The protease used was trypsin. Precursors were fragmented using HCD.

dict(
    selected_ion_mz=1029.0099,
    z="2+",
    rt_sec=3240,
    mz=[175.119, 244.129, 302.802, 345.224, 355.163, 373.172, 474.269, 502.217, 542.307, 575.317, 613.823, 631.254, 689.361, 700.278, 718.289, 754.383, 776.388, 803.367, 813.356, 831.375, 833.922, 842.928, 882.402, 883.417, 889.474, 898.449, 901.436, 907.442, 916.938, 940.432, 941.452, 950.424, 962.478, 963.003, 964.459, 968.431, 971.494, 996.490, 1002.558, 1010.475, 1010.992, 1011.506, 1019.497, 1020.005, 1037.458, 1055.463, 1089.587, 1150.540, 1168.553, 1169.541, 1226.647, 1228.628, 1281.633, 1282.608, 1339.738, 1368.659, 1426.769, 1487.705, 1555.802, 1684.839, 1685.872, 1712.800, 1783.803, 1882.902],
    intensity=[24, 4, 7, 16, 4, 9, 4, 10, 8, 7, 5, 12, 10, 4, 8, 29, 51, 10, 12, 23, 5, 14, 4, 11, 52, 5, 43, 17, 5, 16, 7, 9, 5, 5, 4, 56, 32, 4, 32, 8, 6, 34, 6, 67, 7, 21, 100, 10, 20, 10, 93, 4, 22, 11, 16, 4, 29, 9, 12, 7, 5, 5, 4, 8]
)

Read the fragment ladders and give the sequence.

Precursor at m/z 1029.0099 and 2+, hence neutral mass 2056.005 Da.

Beginning at water plus a proton (19.018), read the y ions from the C-terminus:
y1 175.119: +156.101 = R
y3 345.224: +170.105 = a gap, perhaps A + V, or G + L/I
y4 474.269: +129.045 = E
y5 575.317: +101.048 = T
y6 689.361: +114.044 = N
y7 776.388: +87.027 = S
y8 889.474: +113.086 = L/I
y9 1002.558: +113.084 = L/I
y10 1089.587: +87.029 = S
y11 1226.647: +137.060 = H
y12 1339.738: +113.091 = L/I
y13 1426.769: +87.031 = S
y14 1555.802: +129.033 = E
y15 1684.839: +129.037 = E
Delta mass, final y ion to intact peptide (MH+): 372.17 = possibly W + W

The b-ion series, read from the N-terminus, with a start of 1.007 (one proton):
b2 244.129: +243.122 = a gap, perhaps D + K, or R + S
b3 373.172: +129.043 = E
b4 502.217: +129.045 = E
b5 631.254: +129.037 = E
b6 718.289: +87.035 = S
b7 831.375: +113.086 = L/I
b8 968.431: +137.056 = H
b9 1055.463: +87.032 = S
b10 1168.553: +113.090 = L/I
b11 1281.633: +113.080 = L/I
b12 1368.659: +87.026 = S
b(n) 1712.800: +344.141 = an unresolved gap
b(n) 1882.902: +170.102 = a gap, perhaps A + V, or G + L/I
Last b ion to whole peptide (MH+, less water): 156.10 = R

Putting the steps together: [gap 243.122]EEESLHSLLSNTE[gap 170.102]R. This is not a full sequence. Each L may be isoleucine.

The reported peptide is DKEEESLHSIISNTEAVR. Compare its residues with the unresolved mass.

243.122: DK, 243.122 by calculation
170.102: AV, 170.106 by calculation
The whole peptide comes to 2056.007 Da, against 2056.005 measured.

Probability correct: 99%
Fragment ions: 175.119: y1 | 244.129: b2 | 345.224: y3 | 355.163: b3-H2O | 373.172: b3 | 474.269: y4 | 502.217: b4 | 575.317: y5 | 613.823: y11^2 | 631.254: b5 | 689.361: y6 | 700.278: b6-H2O | 718.289: b6 | 776.388: y7 | 813.356: b7-H2O | 831.375: b7 | 833.922: y15-H2O^2 | 842.928: y15^2 | 883.417: b16-H2O^2 | 889.474: y8 | 898.449: y16-H2O^2 | 907.442: y16^2 | 940.432: a8 | 950.424: b8-H2O | 962.478: y17-H2O^2 | 968.431: b8 | 971.494: y17^2 | 1002.558: y9 | 1020.005: p-H2O^2 | 1037.458: b9-H2O | 1055.463: b9 | 1089.587: y10 | 1150.540: b10-H2O | 1168.553: b10 | 1226.647: y11 | 1281.633: b11 | 1339.738: y12 | 1368.659: b12 | 1426.769: y13 | 1555.802: y14 | 1684.839: y15 | 1712.800: b15 | 1882.902: b17